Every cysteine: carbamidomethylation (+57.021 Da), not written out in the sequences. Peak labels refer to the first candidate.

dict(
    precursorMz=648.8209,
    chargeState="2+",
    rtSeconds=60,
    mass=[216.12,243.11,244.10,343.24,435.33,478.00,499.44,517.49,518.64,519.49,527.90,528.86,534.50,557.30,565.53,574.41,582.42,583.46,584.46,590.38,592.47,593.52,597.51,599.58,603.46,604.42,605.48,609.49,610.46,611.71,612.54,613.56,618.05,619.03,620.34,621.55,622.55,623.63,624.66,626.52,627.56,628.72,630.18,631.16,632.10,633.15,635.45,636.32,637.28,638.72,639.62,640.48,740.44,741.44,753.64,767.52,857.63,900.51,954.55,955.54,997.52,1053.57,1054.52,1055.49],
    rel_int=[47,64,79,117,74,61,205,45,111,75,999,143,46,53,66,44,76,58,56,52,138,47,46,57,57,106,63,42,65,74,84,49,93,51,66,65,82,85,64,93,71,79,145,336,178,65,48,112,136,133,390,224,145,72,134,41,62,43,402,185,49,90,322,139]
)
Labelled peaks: b2 at 243.11, y3 at 435.33, y8²⁺ at 499.44, y9²⁺ at 527.90, b5 at 557.30, y4 at 582.42, y10²⁺ at 592.47, parent-H2O²⁺ at 639.62, y6 at 740.44, y6+i at 741.44, y7 at 900.51, y8 at 997.52, y9 at 1054.52, y9+i at 1055.49
Putative peptide: IEGPCGTFFIR [secure, 98%]
Modifications: only the fixed ones; Mass error: -4.6 ppm; Backbone bonds with an ion: 7 of 10; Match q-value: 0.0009; Stretches of unproven order: G6-T7, F9-R11

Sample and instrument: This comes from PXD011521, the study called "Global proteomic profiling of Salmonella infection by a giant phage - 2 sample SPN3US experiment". Proteolysis: trypsin. The experiment used LTQ Orbitrap Velos as its mass spectrometer. The fragment scans are low resolution (about ±0.5 m/z).